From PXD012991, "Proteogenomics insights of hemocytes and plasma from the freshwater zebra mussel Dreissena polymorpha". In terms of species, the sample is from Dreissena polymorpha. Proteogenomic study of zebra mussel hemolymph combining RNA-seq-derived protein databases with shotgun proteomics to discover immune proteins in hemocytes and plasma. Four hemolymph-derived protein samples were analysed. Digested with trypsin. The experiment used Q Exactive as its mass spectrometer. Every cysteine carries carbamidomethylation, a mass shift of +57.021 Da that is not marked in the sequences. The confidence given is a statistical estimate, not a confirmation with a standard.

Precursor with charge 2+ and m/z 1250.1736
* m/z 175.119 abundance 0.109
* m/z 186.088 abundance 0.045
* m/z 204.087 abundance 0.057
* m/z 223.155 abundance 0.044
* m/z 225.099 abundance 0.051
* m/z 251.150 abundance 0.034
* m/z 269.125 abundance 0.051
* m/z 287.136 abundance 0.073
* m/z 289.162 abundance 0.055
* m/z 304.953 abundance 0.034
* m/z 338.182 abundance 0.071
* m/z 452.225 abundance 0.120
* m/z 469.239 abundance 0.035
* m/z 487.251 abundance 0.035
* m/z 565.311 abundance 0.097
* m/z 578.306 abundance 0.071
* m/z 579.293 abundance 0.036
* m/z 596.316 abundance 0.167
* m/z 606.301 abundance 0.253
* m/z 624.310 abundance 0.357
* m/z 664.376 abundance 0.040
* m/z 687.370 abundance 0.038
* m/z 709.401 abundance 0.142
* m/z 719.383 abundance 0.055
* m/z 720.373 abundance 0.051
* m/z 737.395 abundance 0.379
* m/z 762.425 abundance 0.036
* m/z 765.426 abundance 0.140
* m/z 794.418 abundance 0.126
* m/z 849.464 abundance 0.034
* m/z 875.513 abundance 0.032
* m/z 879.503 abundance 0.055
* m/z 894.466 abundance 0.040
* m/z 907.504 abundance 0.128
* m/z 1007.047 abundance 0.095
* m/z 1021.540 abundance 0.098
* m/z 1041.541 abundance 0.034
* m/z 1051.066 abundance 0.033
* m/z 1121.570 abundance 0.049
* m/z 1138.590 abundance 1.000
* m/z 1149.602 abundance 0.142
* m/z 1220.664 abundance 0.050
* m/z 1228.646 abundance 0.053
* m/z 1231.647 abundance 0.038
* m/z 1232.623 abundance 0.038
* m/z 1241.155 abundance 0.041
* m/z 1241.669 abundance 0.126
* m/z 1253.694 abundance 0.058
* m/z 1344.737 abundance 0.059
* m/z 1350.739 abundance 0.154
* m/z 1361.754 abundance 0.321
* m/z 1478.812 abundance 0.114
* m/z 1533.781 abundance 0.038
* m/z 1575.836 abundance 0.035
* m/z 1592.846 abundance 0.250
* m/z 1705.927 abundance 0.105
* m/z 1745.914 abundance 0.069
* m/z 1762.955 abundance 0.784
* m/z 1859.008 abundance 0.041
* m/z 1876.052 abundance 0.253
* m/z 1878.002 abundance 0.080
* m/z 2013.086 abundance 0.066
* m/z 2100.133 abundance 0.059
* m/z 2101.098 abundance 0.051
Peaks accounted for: 175.119 y_1, 186.088 b_2, 223.155 int HI-CO, 225.099 int SH, 251.150 int HI, 269.125 b_3-H2O, 287.136 b_3, 289.162 y_2, 338.182 int LSH, 452.225 y_3, 469.239 b_5-H2O, 487.251 b_5, 565.311 y_4, 596.316 a_6, 606.301 b_6-H2O, 624.310 b_6, 664.376 y_5, 687.370 int PFETVI, 709.401 a_7, 719.383 b_7-H2O, 720.373 b_7-NH3, 737.395 b_7, 765.426 y_6, 794.418 b_8, 879.503 a_9, 894.466 y_7, 907.504 b_9, 1007.047 y_17^2, 1021.540 b_10, 1041.541 y_8, 1121.570 y_9-NH3, 1138.590 y_9, 1149.602 b_11, 1231.647 b_12-NH3, 1241.155 precursor-H2O^2, 1241.669 precursor-NH3^2, 1344.737 b_13-NH3, 1350.739 y_11, 1361.754 b_13, 1478.812 y_12, 1575.836 y_13-NH3, 1592.846 y_13, 1705.927 y_14, 1745.914 y_15-NH3, 1762.955 y_15, 1859.008 y_16-NH3, 1876.052 y_16, 2013.086 y_17, 2100.133 y_18
Best candidate: ANTLSHIGLNQVIPFETVIYNR - very high, 99%
Chemical formula: C113H179N31O33
Error: +1.8 ppm
Matched intensity: 91%
Cleavages seen: 19 of 21
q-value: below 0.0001
Neutral mass: 2498.333 Da